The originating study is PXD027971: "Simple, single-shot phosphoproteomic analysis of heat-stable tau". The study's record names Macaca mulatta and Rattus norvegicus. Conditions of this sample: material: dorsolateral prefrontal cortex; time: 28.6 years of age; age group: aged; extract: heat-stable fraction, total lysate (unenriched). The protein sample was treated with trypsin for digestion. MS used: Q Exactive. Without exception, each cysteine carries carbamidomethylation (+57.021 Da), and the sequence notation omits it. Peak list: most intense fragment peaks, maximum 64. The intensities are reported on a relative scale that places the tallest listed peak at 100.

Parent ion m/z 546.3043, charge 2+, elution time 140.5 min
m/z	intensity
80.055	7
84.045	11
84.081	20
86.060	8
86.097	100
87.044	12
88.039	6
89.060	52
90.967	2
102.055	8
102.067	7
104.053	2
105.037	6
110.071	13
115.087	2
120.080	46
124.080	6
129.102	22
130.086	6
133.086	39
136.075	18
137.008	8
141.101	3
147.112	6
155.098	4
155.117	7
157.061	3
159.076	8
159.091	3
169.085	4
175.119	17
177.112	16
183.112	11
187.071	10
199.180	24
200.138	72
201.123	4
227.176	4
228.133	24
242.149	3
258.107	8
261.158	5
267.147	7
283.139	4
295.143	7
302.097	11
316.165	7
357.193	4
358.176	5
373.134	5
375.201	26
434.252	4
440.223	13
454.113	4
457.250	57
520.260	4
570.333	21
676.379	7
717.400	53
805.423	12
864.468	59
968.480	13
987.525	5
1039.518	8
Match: NLFFLPGGAR (confident)
Precursor error: +1.5 ppm
Matched intensity: 53%
Source protein: Sulfhydryl oxidase (GFER, I0FMX4)
Protein's organism: Macaca mulatta
Measured neutral mass: 1090.594 Da
Stretches of unproven order: N1-L2, P6-A9
Assignments: 175.119 y1, 457.250 y5, 570.333 y6, 717.400 y7, 864.468 y8, 228.133 b2, 375.201 b3, 440.223 y5-NH3, 357.193 b3-H2O, 358.176 b3-NH3, 200.138 a2, 261.158 int. LF, 267.147 int. FF-CO, 283.139 int. PGGA, 295.143 int. FF, 86.097 L/I immonium, 120.080 F immonium